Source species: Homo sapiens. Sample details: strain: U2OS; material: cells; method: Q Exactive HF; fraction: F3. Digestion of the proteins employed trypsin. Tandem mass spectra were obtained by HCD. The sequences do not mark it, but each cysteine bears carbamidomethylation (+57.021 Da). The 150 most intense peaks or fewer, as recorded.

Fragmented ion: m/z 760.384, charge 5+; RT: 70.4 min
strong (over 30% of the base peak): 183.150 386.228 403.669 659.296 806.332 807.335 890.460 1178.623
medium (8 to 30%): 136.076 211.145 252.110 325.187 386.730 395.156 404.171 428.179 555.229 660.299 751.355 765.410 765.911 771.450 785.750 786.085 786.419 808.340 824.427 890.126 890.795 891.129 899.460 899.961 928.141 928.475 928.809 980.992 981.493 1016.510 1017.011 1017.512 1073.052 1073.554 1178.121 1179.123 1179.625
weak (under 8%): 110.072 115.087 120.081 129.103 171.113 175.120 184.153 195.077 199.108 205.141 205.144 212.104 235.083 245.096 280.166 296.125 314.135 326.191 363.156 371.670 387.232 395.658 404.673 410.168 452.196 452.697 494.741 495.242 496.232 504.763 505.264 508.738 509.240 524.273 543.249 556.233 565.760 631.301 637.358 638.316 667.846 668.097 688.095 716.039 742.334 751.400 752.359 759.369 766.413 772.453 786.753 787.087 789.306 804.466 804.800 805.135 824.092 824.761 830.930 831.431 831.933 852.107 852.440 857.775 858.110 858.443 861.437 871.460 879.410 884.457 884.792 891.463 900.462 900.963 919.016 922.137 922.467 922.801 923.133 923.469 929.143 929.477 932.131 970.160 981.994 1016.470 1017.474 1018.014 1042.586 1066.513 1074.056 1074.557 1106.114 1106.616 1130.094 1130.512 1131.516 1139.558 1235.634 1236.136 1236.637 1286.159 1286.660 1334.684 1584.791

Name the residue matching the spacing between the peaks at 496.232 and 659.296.
The step is 163.064; tyrosine (Y) has residue mass 163.063 and matches it.

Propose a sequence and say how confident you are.
NHPFYM(ox)PLNPTDPLLAYHMPGLYNVDPTIRER
Conf.: 99%

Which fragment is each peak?
175.120 y1, 771.450 y6, 386.228 y6^2, 765.410 y13^2, 830.930 y14^2, 899.460 y15^2, 980.992 y16^2, 1016.510 y17^2, 1073.052 y18^2, 1178.121 y20^2, 785.750 y20^3, 1235.634 y21^2, 824.092 y21^3, 1286.159 y22^2, 857.775 y22^3, 1334.684 y23^2, 890.126 y23^3, 928.141 y24^3, 252.110 b2, 496.232 b4, 659.296 b5, 806.332 b6, 403.669 b6^2, 452.196 b7^2, 1016.470 b8, 508.738 b8^2, 1130.512 b9, 565.760 b9^2, 235.083 b2-NH3, 742.334 b6-CH4SO, 789.306 b6-NH3, 395.156 b6-NH3^2, 1066.513 b9-CH4SO, 631.301 a5, 171.113 int(GL), 183.150 int(PL-CO), 199.108 int(PT), 211.145 int(PL), 212.104 int(NP), 245.096 int(M(ox)P), 296.125 int(PTD-H2O), 314.135 int(PTD), 325.187 int(PLN), 428.179 int(NPTD), 524.273 int(PTDPL), 555.229 int(PFYM(ox)), 637.358 int(PTDPLL), 638.316 int(PLNPTD), 110.072 immonium H, 120.081 immonium F, 136.076 immonium Y, 184.153 int(PL-CO) 13C, 326.191 int(PLN) 13C, 386.730 y6^2 13C, 387.232 y6^2 13C2, 395.658 b6-NH3^2 13C, 404.171 b6^2 13C, 404.673 b6^2 13C2, 452.697 b7^2 13C, 509.240 b8^2 13C, 556.233 int(PFYM(ox)) 13C, 660.299 b5 13C, 765.911 y13^2 13C, 766.413 y13^2 13C2, 772.453 y6 13C, 786.085 y20^3 13C, 786.419 y20^3 13C2, 786.753 y20^3 13C3, 807.335 b6 13C, 808.340 b6 13C2, 824.427 y21^3 13C, 824.761 y21^3 13C2, 831.431 y14^2 13C, 831.933 y14^2 13C2, 858.110 y22^3 13C, 858.443 y22^3 13C2, 890.460 y23^3 13C, 890.795 y23^3 13C2, 891.129 y23^3 13C3, 899.961 y15^2 13C, 900.462 y15^2 13C2, 900.963 y15^2 13C3, 928.475 y24^3 13C, 928.809 y24^3 13C2, 929.143 y24^3 13C3, 981.493 y16^2 13C, 981.994 y16^2 13C2, 1017.011 y17^2 13C, 1017.474 b8 13C, 1017.512 y17^2 13C2, 1018.014 y17^2 13C3, 1073.554 y18^2 13C, 1074.056 y18^2 13C2, 1074.557 y18^2 13C3, 1131.516 b9 13C, 1178.623 y20^2 13C, 1179.123 y20^2 13C2, 1179.625 y20^2 13C3, 1236.136 y21^2 13C, 1236.637 y21^2 13C2, 1286.660 y22^2 13C

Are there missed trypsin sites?
Uncut after R30; total 1.

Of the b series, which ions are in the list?
b2, b4, b5, b6, b7, b8 and b9.

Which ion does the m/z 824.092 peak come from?
At m/z 824.092: y21^3, corresponding to the last 21 residues (DPLLAYHMPGLYNVDPTIRER), charge 3+.

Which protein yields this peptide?
Arginine-glutamic acid dipeptide repeats protein (RERE, Q9P2R6), residues 1271 to 1302.